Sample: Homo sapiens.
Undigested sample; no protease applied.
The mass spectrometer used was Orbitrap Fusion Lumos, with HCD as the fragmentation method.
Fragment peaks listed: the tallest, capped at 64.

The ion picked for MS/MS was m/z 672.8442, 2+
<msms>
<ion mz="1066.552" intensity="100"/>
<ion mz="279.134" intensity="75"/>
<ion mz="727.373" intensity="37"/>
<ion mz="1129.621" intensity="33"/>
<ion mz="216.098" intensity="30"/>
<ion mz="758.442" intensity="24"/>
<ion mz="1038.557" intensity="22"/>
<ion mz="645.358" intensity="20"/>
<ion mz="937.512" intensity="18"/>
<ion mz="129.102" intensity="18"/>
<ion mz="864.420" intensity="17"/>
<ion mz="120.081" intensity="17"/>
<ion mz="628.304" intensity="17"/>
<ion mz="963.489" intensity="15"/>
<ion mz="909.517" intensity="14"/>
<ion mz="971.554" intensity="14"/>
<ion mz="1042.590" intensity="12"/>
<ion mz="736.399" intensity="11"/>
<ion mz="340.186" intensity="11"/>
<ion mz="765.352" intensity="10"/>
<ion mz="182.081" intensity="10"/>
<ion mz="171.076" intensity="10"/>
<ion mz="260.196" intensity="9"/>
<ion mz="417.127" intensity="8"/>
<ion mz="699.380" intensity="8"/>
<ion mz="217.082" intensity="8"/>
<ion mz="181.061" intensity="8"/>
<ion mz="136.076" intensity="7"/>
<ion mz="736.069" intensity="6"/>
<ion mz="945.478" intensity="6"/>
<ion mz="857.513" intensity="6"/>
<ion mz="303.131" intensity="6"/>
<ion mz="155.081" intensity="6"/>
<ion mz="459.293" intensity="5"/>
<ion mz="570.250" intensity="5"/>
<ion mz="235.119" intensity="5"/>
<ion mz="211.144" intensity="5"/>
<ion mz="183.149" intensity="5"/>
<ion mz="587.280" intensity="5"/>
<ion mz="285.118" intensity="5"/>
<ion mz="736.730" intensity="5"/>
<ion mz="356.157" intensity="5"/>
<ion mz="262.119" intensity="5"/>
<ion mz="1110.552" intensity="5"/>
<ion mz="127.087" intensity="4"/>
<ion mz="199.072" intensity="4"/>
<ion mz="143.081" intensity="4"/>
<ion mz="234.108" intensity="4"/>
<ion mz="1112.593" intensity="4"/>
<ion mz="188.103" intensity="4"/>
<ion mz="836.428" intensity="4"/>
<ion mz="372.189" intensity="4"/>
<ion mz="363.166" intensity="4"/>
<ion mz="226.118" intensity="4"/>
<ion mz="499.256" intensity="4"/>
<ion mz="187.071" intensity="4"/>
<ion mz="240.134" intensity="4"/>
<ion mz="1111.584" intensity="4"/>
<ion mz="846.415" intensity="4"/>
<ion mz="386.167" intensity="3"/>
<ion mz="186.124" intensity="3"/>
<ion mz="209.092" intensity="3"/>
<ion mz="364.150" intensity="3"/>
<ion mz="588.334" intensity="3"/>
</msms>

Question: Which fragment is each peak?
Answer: 182.08 y1 +Y; 279.13 y2 +P; 628.30 b6; 727.37 b7 +V; 937.51 b9 +PI; 1066.55 b10 +E; 699.38 a7; 909.52 a9; 1038.56 a10; 340.19 internal PIE; 136.08 imm Y

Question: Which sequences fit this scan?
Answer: RAAAEEVPIEPY
Assignment confidence: high, 99%

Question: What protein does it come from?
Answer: 2-oxoisovalerate dehydrogenase subunit beta, mitochondrial (BCKDHB, P21953), residues 245 to 256.